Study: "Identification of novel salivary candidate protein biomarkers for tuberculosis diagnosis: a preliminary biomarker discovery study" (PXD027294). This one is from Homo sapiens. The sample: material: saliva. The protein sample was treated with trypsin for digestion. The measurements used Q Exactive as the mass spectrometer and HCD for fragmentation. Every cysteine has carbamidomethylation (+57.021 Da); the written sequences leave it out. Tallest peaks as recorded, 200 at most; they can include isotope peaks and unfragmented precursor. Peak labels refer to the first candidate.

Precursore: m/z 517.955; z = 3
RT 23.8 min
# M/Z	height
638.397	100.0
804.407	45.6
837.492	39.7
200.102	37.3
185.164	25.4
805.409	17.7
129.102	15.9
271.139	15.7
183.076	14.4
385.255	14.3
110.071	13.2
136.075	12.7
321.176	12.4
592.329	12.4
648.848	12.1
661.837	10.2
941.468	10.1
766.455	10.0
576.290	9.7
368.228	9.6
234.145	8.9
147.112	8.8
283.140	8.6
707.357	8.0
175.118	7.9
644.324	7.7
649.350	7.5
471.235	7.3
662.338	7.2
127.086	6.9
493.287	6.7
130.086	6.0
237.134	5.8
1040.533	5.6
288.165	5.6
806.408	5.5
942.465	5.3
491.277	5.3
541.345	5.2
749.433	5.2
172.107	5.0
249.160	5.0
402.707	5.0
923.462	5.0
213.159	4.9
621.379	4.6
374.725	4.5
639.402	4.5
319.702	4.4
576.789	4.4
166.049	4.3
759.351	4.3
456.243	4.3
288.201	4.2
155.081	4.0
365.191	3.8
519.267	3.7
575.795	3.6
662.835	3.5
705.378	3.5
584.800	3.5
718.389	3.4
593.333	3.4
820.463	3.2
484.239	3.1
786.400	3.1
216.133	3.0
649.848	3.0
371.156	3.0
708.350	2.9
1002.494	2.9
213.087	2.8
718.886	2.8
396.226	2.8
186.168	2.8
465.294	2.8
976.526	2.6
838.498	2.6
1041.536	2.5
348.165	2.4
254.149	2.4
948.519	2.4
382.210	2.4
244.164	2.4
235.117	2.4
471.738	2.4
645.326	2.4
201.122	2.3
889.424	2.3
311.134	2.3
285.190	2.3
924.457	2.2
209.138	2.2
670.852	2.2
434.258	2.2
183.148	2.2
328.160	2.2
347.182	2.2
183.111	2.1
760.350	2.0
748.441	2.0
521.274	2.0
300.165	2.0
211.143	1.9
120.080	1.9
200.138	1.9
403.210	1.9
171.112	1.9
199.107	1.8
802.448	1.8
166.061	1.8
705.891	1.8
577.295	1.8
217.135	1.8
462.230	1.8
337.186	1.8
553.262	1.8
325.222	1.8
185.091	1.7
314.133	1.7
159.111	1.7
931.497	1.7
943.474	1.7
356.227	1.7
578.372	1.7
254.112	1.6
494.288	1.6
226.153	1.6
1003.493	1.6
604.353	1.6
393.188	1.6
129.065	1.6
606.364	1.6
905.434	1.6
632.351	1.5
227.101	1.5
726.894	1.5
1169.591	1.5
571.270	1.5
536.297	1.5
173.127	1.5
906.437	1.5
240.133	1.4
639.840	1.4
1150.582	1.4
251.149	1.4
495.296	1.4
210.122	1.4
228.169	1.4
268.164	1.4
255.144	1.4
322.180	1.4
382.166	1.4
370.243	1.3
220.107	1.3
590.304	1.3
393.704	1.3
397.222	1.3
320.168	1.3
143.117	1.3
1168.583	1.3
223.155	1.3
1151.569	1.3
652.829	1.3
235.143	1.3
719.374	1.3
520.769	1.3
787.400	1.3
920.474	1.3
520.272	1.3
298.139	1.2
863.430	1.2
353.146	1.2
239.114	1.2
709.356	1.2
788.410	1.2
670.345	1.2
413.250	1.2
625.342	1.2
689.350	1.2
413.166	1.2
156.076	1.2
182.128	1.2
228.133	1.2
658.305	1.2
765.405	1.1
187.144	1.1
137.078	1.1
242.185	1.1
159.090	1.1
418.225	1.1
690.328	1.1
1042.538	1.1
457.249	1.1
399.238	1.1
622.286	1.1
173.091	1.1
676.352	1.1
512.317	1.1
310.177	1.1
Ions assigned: 147.112 y1 +K, 234.145 y2 +S, 321.176 y3 +S, 434.258 y4 +I, 491.277 y5 +G, 592.329 y6 +T, 707.357 y7 +D, 804.407 y8 +P, 402.707 y8 2+, 941.468 y9 +H, 471.235 y9 2+, 1040.533 y10 +V, 520.769 y10 2+, 1168.583 y11 +Q, 584.800 y11 2+, 670.345 y12 2+ +K[Carbamyl], 726.894 y13 2+ +L, 213.159 b2 +VL, 512.317 b4 +K[Carbamyl]Q, 748.441 b6 +VH, 374.725 b6 2+, 129.102 y1-H2O, 130.086 y1-NH3, 216.133 y2-H2O, 689.350 y7-H2O, 690.328 y7-NH3, 786.400 y8-H2O, 393.704 y8-H2O 2+, 923.462 y9-H2O, 462.230 y9-H2O 2+, 1150.582 y11-H2O, 1151.569 y11-NH3, 575.795 y11-H2O 2+, 576.290 y11-NH3 2+, 661.837 y12-NH3 2+, 185.164 a2, 314.133 internal-PDT, 365.191 internal-QVH, 371.156 internal-PDTG, 413.250 internal-LK[Carbamyl]Q, 484.239 internal-PDTGI, 571.270 internal-PDTGIS, 110.071 Imm-H, 186.168 a2 iso1, 322.180 y3 iso1, 403.210 y8 2+ iso1, 471.738 y9 2+ iso1, 576.789 y11-NH3 2+ iso1, 577.295 y11-NH3 2+ iso2, 593.333 y6 iso1, 662.338 y12-NH3 2+ iso1, 662.835 y12-NH3 2+ iso2, 787.400 y8-H2O iso1, 788.410 y8-H2O iso2, 805.409 y8 iso1, 806.408 y8 iso2, 924.457 y9-H2O iso1, 942.465 y9 iso1, 943.474 y9 iso2, 1041.536 y10 iso1, 1042.538 y10 iso2, 1169.591 y11 iso1
Proposed sequence: VLK[Carbamyl]QVHPDTGISSK (45%); alternatively [Carbamyl]-VLKQVHPDTGISSK (40%)
These differ only in where the modification sits.
Observed mass: 1550.843 Da